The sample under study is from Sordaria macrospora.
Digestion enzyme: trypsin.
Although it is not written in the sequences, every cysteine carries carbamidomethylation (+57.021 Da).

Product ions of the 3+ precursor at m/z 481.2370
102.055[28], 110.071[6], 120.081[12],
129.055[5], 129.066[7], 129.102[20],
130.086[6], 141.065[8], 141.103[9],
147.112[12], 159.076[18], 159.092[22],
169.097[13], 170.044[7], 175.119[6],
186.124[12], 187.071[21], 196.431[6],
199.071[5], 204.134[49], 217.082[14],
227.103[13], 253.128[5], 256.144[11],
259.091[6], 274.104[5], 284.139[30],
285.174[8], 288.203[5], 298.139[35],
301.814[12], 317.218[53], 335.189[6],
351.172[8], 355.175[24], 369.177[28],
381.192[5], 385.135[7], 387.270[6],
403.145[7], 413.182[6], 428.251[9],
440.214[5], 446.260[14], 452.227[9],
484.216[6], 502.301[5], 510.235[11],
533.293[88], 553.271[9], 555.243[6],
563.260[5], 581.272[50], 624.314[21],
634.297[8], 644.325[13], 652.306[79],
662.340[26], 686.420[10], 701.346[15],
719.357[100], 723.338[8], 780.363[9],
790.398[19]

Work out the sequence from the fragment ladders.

The precursor ion at m/z 481.2370 carries charge 3+, so its neutral mass is 1440.689 Da.

y ladder, read from the C-terminal end, beginning with water plus a proton (19.018):
y1 147.112: +128.094 = K
y2 204.134: +57.022 = G
y3 317.218: +113.084 = L/I
y4 446.260: +129.042 = E
y5 533.293: +87.033 = S
y6 662.340: +129.047 = E
y7 719.357: +57.017 = G
y8 790.398: +71.041 = A
Gap from the last y ion to MH+: 651.30 = a gap (residues unknown)

b-ion ladder, read starting at the N-terminus, from a single proton (1.007):
b2 169.097: +168.090 = a gap that may be A + P (this step gives no order)
b3 355.175: +186.078 = W
b4 452.227: +97.052 = P
b5 581.272: +129.045 = E
b6 652.306: +71.034 = A
b7 723.338: +71.032 = A
b8 780.363: +57.025 = G

From these steps alone: [168.090 Da]WPEAAGESELGK. L = Leu or Ile.

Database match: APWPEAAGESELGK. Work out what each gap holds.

Gap 168.090 -> AP (168.090)
Calculated mass 1440.689 Da; observed 1440.689 Da.

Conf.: secure
Ions assigned: 147.112 is y(1), 204.134 is y(2), 317.218 is y(3), 446.260 is y(4), 533.293 is y(5), 662.340 is y(6), 719.357 is y(7), 790.398 is y(8), 169.097 is b(2), 355.175 is b(3), 452.227 is b(4), 581.272 is b(5), 652.306 is b(6), 723.338 is b(7), 780.363 is b(8), 129.102 is y(1)-H2O, 130.086 is y(1)-NH3, 186.124 is y(2)-H2O, 428.251 is y(4)-H2O, 644.325 is y(6)-H2O, 701.346 is y(7)-H2O, 351.172 is y(7)-H2O++, 563.260 is b(5)-H2O, 634.297 is b(6)-H2O, 141.103 is a(2), 624.314 is a(6), 129.066 is int AG, 159.076 is int GE-CO, 187.071 is int GE, 199.071 is int ES-H2O, 217.082 is int ES, 227.103 is int PE, 256.144 is int PW-CO, 274.104 is int GES, 284.139 is int PW, 298.139 is int PEA, 369.177 is int PEAA, 381.192 is int PWP, 403.145 is int GESE, 413.182 is int WPE, 484.216 is int WPEA, 510.235 is int PWPE, 555.243 is int PEAAGE, 102.055 is immonium E, 159.092 is immonium W